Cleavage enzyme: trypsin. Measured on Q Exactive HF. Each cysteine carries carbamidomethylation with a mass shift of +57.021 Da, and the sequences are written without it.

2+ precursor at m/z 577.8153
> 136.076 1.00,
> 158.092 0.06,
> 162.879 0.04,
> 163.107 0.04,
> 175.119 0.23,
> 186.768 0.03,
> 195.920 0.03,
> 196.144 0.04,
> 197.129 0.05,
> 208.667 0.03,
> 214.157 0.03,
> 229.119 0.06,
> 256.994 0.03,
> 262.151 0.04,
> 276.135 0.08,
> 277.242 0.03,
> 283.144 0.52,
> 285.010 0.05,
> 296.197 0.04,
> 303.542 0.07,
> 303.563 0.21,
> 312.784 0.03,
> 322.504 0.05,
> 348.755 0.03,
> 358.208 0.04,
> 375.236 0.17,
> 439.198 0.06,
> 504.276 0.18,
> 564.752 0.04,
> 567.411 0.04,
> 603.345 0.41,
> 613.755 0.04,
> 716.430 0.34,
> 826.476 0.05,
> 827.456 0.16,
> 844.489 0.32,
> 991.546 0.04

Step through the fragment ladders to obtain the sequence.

The precursor m/z of 577.8153 at charge 2+ translates to a neutral mass of 1153.616 Da.

y series, read from the C-terminus, beginning at water plus a proton (19.018):
y1 175.119: +156.101 = R
y2 262.151: +87.032 = S
y3 375.236: +113.085 = L/I
y4 504.276: +129.040 = E
y5 603.345: +99.069 = V
y6 716.430: +113.085 = L/I
y7 844.489: +128.059 = Q
How far from the last y ion to MH+? 310.13 = a mass that would fit F + Y

Partial sequence: (310.13 Da)QLVELSR. Read L as L or I.

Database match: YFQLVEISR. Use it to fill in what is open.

310.13 Da is YF, whose residues add up to 310.132.
Total: 1153.613 Da calculated, 1153.616 Da from the precursor.

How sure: 0.99
Labelled peaks: 175.119 y1, 262.151 y2, 375.236 y3, 504.276 y4, 603.345 y5, 716.430 y6, 844.489 y7, 439.198 b3, 158.092 y1-NH3, 358.208 y3-NH3, 826.476 y7-H2O, 827.456 y7-NH3, 283.144 a2, 229.119 internal VE, 276.135 internal FQ, 136.076 imm(Y)